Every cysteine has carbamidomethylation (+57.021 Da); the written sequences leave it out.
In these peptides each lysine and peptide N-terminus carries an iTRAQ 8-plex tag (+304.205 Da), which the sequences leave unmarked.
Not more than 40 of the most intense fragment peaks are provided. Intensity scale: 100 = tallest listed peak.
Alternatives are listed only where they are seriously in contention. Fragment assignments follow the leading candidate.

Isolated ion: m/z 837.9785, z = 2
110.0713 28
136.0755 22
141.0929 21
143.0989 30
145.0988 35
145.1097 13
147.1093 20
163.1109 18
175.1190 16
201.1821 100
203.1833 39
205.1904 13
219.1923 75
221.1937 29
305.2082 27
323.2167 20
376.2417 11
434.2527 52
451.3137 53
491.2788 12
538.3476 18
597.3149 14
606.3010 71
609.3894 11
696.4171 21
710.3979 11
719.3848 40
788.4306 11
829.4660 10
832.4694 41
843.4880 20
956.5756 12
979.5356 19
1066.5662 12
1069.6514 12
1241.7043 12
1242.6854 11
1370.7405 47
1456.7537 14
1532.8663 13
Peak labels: 434.2527 -> b_1, 451.3137 -> y_1, 491.2788 -> b_2, 538.3476 -> y_2, 606.3010 -> b_3, 609.3894 -> y_3, 696.4171 -> y_4, 719.3848 -> b_4, 829.4660 -> p-NH3²⁺, 832.4694 -> b_5, 843.4880 -> y_5, 956.5756 -> y_6, 979.5356 -> b_6, 1066.5662 -> b_7, 1069.6514 -> y_7, 1241.7043 -> y_9
Plausible peptides: {"EGDLLFSASK": 0.99}
Modified residues: only the fixed ones | Chemical formula: C61[13C]14H123N17[15N]2O23 | Calculated mass: 1673.9450 Da | Mass error: -1.5 ppm | Share of listed intensity explained: 40% | Cleavages seen: 9 of 9

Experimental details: The sample is from Penaeus vannamei. Recorded for this sample: material: hepatopancreas; treatment: white spot syndrome virus infection; time: 12 h post infection. The protease used was trypsin. The instrument used was Q Exactive HF.